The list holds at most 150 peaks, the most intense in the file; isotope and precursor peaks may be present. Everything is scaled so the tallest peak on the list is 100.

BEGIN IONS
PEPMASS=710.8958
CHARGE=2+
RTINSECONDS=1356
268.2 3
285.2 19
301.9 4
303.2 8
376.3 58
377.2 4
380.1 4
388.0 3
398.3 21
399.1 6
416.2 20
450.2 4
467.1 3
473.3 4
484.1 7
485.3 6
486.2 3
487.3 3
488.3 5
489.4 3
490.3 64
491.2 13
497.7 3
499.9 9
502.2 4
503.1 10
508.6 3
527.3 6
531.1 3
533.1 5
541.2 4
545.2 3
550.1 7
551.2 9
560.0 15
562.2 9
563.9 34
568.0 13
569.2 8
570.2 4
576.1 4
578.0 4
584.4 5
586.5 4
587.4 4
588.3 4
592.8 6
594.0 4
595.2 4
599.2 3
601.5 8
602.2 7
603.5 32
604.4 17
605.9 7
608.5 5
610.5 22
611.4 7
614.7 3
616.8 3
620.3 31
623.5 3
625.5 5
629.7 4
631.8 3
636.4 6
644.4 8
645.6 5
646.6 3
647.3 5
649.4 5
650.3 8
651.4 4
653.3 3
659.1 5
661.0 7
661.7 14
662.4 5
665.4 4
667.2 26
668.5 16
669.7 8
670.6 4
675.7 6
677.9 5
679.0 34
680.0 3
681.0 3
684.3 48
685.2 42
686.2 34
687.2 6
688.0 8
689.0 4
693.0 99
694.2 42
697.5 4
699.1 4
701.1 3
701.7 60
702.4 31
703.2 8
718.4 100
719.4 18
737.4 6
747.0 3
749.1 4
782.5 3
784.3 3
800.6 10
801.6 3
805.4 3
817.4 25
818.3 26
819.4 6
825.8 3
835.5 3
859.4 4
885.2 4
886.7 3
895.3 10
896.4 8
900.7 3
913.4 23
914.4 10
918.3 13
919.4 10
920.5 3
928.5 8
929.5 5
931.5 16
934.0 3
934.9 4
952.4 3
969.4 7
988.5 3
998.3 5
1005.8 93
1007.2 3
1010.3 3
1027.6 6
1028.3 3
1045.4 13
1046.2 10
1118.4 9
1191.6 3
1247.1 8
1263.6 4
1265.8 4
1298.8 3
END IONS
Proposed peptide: SNTISTVDLNK(+229.16)
Chance of being right: 0.99
PTMs: a TMT 6/10/11-plex tag on K11 | Elemental formula: C57[13C]4H106N15[15N]O22 | Monoisotopic mass: 1419.7772 Da | Intensity explained: 34% | Backbone bonds with an ion: 9 of 10 | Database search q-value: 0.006 | Taxon: Homo sapiens | Observed mass: 1419.777 Da | Residues whose order the peaks leave open: S1-N2
Annotation: 376.3: y1 | 490.3: y2 | 603.5: y3 | 718.4: y4 | 817.4: y5 | 560.0: y8++ | 610.5: y9++ | 303.2: b3 | 416.2: b4 | 503.1: b5 | 818.3: b8 | 931.5: b9 | 1045.4: b10 | 473.3: y2-NH3 | 988.5: y7-NH3 | 285.2: b3-H2O | 398.3: b4-H2O | 913.4: b9-H2O | 701.7: precursor-H2O++ | 377.2: y1 isotope | 491.2: y2 isotope | 719.4: y4 isotope | 819.4: b8 isotope

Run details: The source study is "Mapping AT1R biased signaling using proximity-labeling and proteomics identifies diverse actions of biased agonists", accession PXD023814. Biological source: Homo sapiens. Sample conditions: material: cells (streptavidin-enriched proximity-labeled proteins); genotype: doxycycline-inducible AT1R-APEX overexpression; extract: biotin-streptavidin enrichment; method: TMT multiplexed labeling, Orbitrap. The peptides result from digestion with trypsin. The peptide ions were fragmented by CID. Fragment masses are of low resolution, good to about 0.5 m/z.